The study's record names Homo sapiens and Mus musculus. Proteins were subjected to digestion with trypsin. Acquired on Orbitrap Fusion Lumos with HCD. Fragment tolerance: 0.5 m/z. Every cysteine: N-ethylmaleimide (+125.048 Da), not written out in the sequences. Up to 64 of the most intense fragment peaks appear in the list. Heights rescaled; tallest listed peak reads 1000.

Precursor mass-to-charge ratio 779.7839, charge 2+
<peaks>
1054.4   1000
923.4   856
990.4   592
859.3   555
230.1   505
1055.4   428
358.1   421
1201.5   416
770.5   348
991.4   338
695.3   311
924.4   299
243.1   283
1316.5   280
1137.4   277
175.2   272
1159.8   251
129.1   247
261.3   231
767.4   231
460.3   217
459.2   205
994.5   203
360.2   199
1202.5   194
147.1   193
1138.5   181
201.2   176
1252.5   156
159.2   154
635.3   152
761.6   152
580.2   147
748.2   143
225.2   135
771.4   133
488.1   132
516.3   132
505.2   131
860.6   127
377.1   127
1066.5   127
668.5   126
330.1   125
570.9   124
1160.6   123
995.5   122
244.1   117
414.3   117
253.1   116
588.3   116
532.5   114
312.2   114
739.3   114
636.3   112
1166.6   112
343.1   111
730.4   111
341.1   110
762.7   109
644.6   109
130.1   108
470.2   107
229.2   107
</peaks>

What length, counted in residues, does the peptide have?
Number of residues: 12.

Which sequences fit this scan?
GANDFMCDEM[Oxidation]ER
Confidence in the match: high, 99%

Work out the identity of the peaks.
129.1: b2, 175.2: y1, 225.2: b3-H2O, 243.1: b3, 330.1: a4, 341.1: b4-NH3, 358.1: b4, 505.2: b5, 580.2: y4, 695.3: y5, 770.5: p-H2O^2, 923.4: y6, 924.4: y6 M+1, 1054.4: y7, 1055.4: y7 M+1, 1201.5: y8, 1202.5: y8 M+1, 1316.5: y9